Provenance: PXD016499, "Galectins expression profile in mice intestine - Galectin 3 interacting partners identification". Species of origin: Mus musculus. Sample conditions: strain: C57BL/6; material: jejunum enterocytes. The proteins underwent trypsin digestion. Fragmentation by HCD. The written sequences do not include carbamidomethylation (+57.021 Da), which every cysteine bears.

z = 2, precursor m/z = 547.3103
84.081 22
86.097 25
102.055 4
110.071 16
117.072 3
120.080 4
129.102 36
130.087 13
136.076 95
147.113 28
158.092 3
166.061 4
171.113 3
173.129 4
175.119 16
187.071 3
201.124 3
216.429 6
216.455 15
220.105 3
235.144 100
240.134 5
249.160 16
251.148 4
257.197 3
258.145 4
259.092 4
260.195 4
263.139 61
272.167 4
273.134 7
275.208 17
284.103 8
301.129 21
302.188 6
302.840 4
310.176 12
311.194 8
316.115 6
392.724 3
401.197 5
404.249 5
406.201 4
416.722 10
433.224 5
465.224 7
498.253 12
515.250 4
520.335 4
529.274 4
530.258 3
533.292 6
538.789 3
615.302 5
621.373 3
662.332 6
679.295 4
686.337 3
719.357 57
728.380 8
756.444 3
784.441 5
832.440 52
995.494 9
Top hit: RILHTYYK
Certainty: 90%
Also possible: none in contention
Modifications: none | Chemical formula: C52H80N14O12 | Monoisotopic mass: 1092.6080 Da | Mass error: -1.8 ppm | Share of listed intensity explained: 34% | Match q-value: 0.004 | Protein match: Eukaryotic translation initiation factor 3 subunit C (Eif3c, Q8R1B4) | Location: 504-511 | Taxon: Mus musculus | Measured neutral mass: 1092.606 Da | Order not fixed by the main ion series: R1-H4
Marked peaks: 84.081 [Imm-K-NH3], 86.097 [Imm-L/I], 110.071 [Imm-H], 129.102 [y1-H2O], 130.087 [y1-NH3], 136.076 [Imm-Y], 147.113 [y1], 302.188 [b5-H2O²⁺], 310.176 [y2], 311.194 [b5²⁺], 392.724 [b6²⁺], 520.335 [b4], 538.789 [precursor-NH3²⁺], 621.373 [b5], 784.441 [b6]
Another precursor seems to contribute: VYIGEEEKK/2 at m/z 547.79, with 263.139 [b2], 275.208 [y2], 404.249 [y3], 533.292 [y4], 662.332 [y5], 719.357 [y6], 832.440 [y7]